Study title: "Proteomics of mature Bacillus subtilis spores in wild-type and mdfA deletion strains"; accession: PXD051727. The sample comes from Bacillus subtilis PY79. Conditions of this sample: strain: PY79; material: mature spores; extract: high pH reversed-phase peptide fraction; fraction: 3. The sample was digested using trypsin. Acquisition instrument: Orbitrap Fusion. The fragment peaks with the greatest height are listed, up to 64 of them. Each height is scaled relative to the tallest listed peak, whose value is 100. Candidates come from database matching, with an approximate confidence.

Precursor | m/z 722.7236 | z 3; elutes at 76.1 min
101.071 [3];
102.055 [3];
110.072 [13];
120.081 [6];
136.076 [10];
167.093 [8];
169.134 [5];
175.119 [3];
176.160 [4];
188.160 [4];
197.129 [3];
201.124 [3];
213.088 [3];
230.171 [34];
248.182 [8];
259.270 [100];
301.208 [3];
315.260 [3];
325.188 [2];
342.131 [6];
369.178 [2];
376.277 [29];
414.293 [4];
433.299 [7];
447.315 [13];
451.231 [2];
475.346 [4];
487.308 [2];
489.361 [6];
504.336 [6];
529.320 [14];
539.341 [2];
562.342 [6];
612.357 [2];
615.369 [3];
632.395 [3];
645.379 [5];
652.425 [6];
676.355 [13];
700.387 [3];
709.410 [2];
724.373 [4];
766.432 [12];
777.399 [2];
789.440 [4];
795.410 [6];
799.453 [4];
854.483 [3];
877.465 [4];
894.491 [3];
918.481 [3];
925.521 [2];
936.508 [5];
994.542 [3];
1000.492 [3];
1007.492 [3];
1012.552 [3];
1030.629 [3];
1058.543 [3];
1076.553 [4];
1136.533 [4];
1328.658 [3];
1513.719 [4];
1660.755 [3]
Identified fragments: y1 +K(+229.16) at 376.277, y2 +A at 447.315, y3 +D at 562.342, y4 +F at 709.410, y5 +G at 766.432, y6 +Q at 894.491, b1 +(+229.16)-A at 301.208, b2 +L at 414.293, b3 +D at 529.320, b4 +M(+15.99) at 676.355, b5 +L at 789.440, b6 +E at 918.481, b8 +AS at 1076.553, y6-NH3 at 877.465, b4-CH4SO at 612.357, b6-CH4SO at 854.483, b7-CH4SO at 925.521, b8-CH4SO at 1012.552, b8-H2O at 1058.543, internal PVQ at 325.188, immonium Q at 101.071, immonium E at 102.055, immonium F at 120.081, whole tag at 230.171
Suggested sequence: (+229.16)-ALDM(+15.99)LEASPVQGFDAK(+229.16), probability 0.99
PTMs: a TMT 6/10/11-plex tag on the N-terminus, oxidation on M4 and a TMT 6/10/11-plex tag on K16
Formula: C90[13C]8H158N20[15N]2O30S
Precursor mass error: +2.1 ppm
Matched intensity: 39%
Bonds covered: 13 of 15
From protein: Malate dehydrogenase (mdh, P49814)
Organism: Bacillus subtilis
Neutral mass: 2165.149 Da
Stretches of unproven order: A7-S8, P9-V10